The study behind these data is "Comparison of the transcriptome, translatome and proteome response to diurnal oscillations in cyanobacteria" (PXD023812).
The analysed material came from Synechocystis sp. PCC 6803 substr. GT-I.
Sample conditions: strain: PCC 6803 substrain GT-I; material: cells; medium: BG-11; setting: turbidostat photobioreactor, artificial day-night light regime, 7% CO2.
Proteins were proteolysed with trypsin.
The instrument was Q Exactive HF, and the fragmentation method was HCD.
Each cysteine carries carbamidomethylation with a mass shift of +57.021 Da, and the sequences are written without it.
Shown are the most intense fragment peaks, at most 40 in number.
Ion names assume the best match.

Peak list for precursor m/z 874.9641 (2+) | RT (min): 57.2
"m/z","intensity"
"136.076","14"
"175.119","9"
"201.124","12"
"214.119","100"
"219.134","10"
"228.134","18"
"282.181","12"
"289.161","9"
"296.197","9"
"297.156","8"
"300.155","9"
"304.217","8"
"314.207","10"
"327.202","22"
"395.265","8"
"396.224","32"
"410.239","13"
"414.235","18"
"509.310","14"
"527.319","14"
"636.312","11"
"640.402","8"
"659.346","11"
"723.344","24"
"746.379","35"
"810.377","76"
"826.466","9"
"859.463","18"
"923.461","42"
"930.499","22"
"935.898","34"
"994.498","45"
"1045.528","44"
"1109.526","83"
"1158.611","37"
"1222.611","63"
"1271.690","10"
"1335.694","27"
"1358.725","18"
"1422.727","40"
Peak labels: 175.12 y1 | 201.12 int. IS | 214.12 b2 | 228.13 int. NI | 289.16 y2 | 296.20 int. ISL-H2O | 300.16 int. LDA | 314.21 int. ISL | 327.20 b3 | 396.22 b4-H2O | 414.24 b4 | 509.31 b5-H2O | 527.32 b5 | 636.31 y5 | 640.40 b6 | 659.35 y12-H2O 2+ | 723.34 y6 | 746.38 y7-CH4SO | 810.38 y7 | 826.47 b8 | 859.46 y8-CH4SO | 923.46 y8 | 930.50 y9-CH4SO | 994.50 y9 | 1045.53 y10-CH4SO | 1109.53 y10 | 1158.61 y11-CH4SO | 1222.61 y11 | 1271.69 y12-CH4SO | 1335.69 y12 | 1358.73 y13-CH4SO | 1422.73 y13
Ranking:
#1 VNISLLDALSSTM(ox)VNR	99%
Molecular formula: C73H129N21O26S | Calculated mass: 1747.9138 Da | Intensity explained: 89% | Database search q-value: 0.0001 | Protein match: Thylakoid-associated protein slr0729 (slr0729, P72673) | Residues: 73-88 | Precursor neutral mass: 1747.914 Da | Residues the ladder does not order: V1-N2, T12-V14